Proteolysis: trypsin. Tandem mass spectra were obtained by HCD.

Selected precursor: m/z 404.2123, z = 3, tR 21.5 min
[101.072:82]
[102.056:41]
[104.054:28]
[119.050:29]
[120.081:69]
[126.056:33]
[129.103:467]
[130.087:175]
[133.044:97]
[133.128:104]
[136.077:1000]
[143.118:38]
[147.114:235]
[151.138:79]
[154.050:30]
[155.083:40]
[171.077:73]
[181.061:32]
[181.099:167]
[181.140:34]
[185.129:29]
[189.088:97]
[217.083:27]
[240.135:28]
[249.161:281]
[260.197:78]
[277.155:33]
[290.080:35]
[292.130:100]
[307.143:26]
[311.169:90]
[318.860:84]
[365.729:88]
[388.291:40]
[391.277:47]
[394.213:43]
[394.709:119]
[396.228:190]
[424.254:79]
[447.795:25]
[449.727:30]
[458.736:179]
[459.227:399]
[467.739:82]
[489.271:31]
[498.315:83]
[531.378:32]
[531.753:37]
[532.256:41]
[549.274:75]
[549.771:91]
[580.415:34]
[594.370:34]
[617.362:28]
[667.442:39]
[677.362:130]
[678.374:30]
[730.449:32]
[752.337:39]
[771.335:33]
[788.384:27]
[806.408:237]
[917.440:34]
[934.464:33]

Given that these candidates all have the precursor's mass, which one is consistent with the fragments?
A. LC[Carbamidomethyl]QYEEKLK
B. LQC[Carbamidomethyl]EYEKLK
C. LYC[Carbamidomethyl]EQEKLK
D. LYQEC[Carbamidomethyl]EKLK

Select D (LYQEC[Carbamidomethyl]EKLK). Series b and y, matched ions: 4 for A, 4 for B, 7 for C and 9 for D.

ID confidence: 99%
Peak annotations: Imm-Q (101.072), Imm-E (102.056), y1-H2O (129.103), y1-NH3 (130.087), Imm-C(cam) (133.044), Imm-Y (136.077), y1 (147.114), a2 (249.161), y2 (260.197), b2 (277.155), int EC[Carbamidomethyl] (290.080), int YQ (292.130), y3 (388.291), y6-H2O++ (394.709), y7-H2O++ (458.736), y7-NH3++ (459.227), y7++ (467.739), y8++ (549.274), y8++ iso1 (549.771), y5 (677.362), y6 (806.408), y7-NH3 (917.440), y7 (934.464)